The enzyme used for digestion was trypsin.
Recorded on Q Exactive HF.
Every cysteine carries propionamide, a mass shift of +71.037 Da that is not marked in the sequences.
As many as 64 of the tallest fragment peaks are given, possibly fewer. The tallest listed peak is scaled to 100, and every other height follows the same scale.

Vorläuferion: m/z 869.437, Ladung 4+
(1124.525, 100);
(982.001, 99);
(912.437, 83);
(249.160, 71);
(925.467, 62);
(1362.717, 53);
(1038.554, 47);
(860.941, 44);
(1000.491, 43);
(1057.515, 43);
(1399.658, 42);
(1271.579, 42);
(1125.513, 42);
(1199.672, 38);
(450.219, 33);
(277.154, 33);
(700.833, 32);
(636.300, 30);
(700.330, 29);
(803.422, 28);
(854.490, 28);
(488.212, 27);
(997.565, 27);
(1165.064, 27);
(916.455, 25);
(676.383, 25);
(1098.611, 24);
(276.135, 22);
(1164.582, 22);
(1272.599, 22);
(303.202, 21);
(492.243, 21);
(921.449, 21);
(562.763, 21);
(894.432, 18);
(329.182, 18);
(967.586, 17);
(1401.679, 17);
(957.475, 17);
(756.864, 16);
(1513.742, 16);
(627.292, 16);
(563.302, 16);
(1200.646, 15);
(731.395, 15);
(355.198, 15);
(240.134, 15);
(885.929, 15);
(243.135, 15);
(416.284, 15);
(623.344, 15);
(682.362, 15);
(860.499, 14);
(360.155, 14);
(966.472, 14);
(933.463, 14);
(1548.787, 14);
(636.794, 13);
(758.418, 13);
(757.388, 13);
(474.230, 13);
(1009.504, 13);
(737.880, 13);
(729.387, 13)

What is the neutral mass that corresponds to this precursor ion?
Neutral mass = 4 × (m/z − 1.00728) = 3473.719 Da.

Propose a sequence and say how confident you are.
  SATLIHSSDPDFQILEDGSVYTTHAILLSSEK - 99%

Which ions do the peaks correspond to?
1124.525 is b11, 982.001 is y18(2+), 912.437 is b9, 925.467 is y17(2+), 1362.717 is y12, 1038.554 is y19(2+), 860.941 is y16(2+), 1399.658 is b13, 1271.579 is b12, 1199.672 is y11, 450.219 is y4, 700.833 is b13(2+) M+1, 636.300 is b12(2+), 700.330 is b13(2+), 803.422 is y15(2+), 488.212 is int PDFQ, 997.565 is y9, 916.455 is y17-H2O(2+), 676.383 is y6, 1098.611 is y10, 276.135 is int FQ, 562.763 is b11(2+), 894.432 is b9-H2O, 756.864 is b14(2+), 627.292 is b12-H2O(2+), 563.302 is y5, 731.395 is y13(2+), 355.198 is b4-H2O, 243.135 is int LE, 623.344 is b6, 860.499 is y8, 360.155 is int PDF, 1009.504 is b10